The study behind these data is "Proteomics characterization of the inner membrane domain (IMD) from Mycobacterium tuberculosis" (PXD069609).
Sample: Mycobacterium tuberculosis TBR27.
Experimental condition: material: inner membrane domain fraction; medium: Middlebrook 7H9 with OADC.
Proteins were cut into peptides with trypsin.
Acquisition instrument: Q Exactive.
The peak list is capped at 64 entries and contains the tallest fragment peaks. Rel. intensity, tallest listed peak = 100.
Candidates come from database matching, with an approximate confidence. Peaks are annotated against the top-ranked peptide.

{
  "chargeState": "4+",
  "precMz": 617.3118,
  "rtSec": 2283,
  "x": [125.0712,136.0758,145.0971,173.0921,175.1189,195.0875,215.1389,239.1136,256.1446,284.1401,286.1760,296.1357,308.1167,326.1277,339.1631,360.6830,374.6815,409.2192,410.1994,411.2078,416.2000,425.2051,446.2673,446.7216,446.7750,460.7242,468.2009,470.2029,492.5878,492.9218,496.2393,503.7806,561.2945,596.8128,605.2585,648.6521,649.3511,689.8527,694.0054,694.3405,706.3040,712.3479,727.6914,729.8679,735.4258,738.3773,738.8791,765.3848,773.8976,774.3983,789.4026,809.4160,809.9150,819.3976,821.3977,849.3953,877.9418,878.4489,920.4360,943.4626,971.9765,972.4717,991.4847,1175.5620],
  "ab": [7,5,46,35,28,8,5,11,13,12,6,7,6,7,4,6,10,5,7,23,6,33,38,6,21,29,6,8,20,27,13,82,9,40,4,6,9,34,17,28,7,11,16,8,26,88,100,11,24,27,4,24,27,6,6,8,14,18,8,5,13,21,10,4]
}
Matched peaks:
145.0971	a2
173.0921	b2
175.1189	y1
195.0875	int(HG)
215.1389	int(IT)
239.1136	int(TH)
256.1446	int(PW-CO)
284.1401	int(PW)
286.1760	b3
296.1357	int(THG)
326.1277	int(HGM)
409.2192	int(ITHG)
416.2000	b8-H2O++
425.2051	b8++
446.2673	y8++
446.7750	y8++ M+1
460.7242	b9++
470.2029	int(PWAD)
492.5878	y13+++
492.9218	y13+++ M+1
496.2393	b10++
503.7806	y9++
561.2945	y10++
596.8128	y11++
689.8527	y12++
694.0054	y19+++
694.3405	b7-H2O
712.3479	b7
727.6914	y20+++
729.8679	y13-NH3++
735.4258	y7
738.3773	y13++
738.8791	y13++ M+1
765.3848	y21+++
773.8976	y14++
774.3983	y14++ M+1
809.4160	y15++
809.9150	y15++ M+1
877.9418	y16++
878.4489	y16++ M+1
920.4360	b9
971.9765	y18++
972.4717	y18++ M+1
991.4847	b10
Likeliest peptide: TAITHGMHAAPWADDRPGAHVVR
Probability correct: 0.99
Elemental formula: C107H164N36O30S
Intensity explained: 88%
Cleavages seen: 15 of 22
Taxon: Mycobacterium tuberculosis
Precursor neutral mass: 2465.218 Da
Order taken from the database: T1-A2, G6-M7, P17-V22